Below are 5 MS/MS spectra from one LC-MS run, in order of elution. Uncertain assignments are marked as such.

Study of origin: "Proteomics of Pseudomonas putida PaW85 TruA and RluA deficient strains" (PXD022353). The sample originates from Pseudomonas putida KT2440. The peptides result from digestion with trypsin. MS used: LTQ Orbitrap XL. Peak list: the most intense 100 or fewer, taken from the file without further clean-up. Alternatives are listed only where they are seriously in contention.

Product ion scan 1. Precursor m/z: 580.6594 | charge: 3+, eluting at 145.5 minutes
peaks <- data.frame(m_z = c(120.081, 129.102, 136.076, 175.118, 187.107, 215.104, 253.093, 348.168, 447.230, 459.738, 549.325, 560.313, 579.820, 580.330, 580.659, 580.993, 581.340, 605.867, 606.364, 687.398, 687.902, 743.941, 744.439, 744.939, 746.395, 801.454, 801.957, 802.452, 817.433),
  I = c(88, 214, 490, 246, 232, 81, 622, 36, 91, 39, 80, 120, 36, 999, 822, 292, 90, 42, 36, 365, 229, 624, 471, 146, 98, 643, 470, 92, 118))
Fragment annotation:
136.076 → immonium Y
175.118 → y1
253.093 → b2
348.168 → b3-H2O
549.325 → y10^2
605.867 → y11^2
606.364 → y11^2 13C
687.398 → y12^2
687.902 → y12^2 13C
743.941 → y13^2
744.439 → y13^2 13C
744.939 → y13^2 13C2
801.454 → y14^2
801.957 → y14^2 13C
802.452 → y14^2 13C2
Candidate: HDLYISALVIRPGER picked at isotope +1 (prob. 90%)
Matched intensity: 58%
Bonds covered: 6 of 14
Organism: Pseudomonas putida

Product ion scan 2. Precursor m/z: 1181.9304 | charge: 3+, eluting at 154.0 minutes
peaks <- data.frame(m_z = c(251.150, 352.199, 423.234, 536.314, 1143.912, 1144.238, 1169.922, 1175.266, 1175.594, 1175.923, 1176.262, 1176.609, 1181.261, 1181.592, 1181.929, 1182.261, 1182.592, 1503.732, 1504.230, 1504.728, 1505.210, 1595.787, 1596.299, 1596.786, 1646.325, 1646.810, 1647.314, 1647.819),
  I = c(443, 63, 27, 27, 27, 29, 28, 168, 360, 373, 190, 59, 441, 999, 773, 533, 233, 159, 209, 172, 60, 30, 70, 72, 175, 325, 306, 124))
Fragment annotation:
251.150 → b2
352.199 → b3
423.234 → b4
536.314 → b5
1175.266 → p-H2O^3
1175.594 → p-H2O^3 13C
1175.923 → p-H2O^3 13C2
1176.262 → p-H2O^3 13C3
1181.261 → p^3
1181.592 → p^3 13C
1181.929 → p^3 13C2
1182.261 → p^3 13C3
1503.732 → y26^2
1504.230 → y26^2 13C
1504.728 → y26^2 13C2
1595.787 → y28^2
1596.299 → y28^2 13C
1646.325 → y29^2
Candidate: LHTAISDLEVENHDEKGHLWNLRYPLADGAK picked at isotope +2 (prob. 60%) or other (prob. 40%)

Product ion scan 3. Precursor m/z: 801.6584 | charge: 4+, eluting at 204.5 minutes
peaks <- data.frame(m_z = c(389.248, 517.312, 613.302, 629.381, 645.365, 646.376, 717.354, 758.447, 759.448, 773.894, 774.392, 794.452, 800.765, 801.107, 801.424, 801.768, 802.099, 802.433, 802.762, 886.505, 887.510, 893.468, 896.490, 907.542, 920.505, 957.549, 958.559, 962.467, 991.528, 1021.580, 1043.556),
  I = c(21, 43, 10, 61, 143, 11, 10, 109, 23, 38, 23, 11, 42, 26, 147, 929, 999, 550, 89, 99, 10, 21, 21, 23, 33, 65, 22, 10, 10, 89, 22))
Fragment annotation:
389.248 → y3
517.312 → y4
645.365 → y5
758.447 → y6
759.448 → y6 13C
886.505 → y7
887.510 → y7 13C
957.549 → y8
958.559 → y8 13C
Candidate: GTPAMGAPNLTHPQAFIYGSSFAQLQQTIR picked at isotope +1 (prob. 35%) or GTPAMGAPDLTHPQAFIYGSSFAQLQQTIR (prob. 25%) or other (prob. 40%)

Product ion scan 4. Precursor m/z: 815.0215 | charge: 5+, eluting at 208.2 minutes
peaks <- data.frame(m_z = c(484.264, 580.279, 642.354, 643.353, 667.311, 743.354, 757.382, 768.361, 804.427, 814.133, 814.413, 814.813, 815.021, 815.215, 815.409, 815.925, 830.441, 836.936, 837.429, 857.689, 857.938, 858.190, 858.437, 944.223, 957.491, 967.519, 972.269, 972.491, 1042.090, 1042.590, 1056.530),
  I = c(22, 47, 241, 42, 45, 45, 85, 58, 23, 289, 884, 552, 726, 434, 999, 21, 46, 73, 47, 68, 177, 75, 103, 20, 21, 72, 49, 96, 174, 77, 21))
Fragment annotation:
484.264 → y9^2
642.354 → y6
643.353 → y6 13C
757.382 → y7
830.441 → y15^2
967.519 → y9
Candidate: ALIEGEFTRLDSDRELQHWLHAELNKPLDPAEVAR picked at isotope +2 (prob. 40%) or ALIEGEFTRLDSDRELQ[+0.9840]HWLHAELNKPLDPAEVAR picked at isotope +1 (prob. 15%) or ALIEGEFTRLDSDRELQHWLHAELN[+0.9840]KPLDPAEVAR picked at isotope +1 (prob. 5%) or other (prob. 40%)

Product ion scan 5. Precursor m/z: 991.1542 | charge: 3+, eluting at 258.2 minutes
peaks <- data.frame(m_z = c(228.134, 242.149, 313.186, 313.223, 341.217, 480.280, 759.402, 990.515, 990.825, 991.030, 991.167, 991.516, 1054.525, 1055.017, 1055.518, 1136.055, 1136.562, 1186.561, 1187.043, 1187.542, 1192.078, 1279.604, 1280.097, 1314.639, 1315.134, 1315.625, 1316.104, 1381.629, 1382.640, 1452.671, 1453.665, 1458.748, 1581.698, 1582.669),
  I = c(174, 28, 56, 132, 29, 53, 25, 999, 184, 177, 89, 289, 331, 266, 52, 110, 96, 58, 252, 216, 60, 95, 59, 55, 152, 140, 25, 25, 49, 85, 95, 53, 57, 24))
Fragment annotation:
228.134 → b3
242.149 → int AGI
313.186 → int AGIA
313.223 → a4
341.217 → b4
480.280 → y4
1136.055 → b20-H2O^2
1136.562 → b20-H2O^2 13C
1186.561 → y19^2
1314.639 → y22^2
1315.134 → y22^2 13C
1315.625 → y22^2 13C2
1381.629 → y11
1382.640 → y11 13C
1452.671 → y12
1453.665 → y12 13C
1581.698 → y13
Candidate: VAGIAGKPYFVFHEAFDYFEAEYGLK picked at isotope +3 (prob. 90%)
Matched intensity: 30%
Bonds covered: 7 of 25
Organism: Pseudomonas putida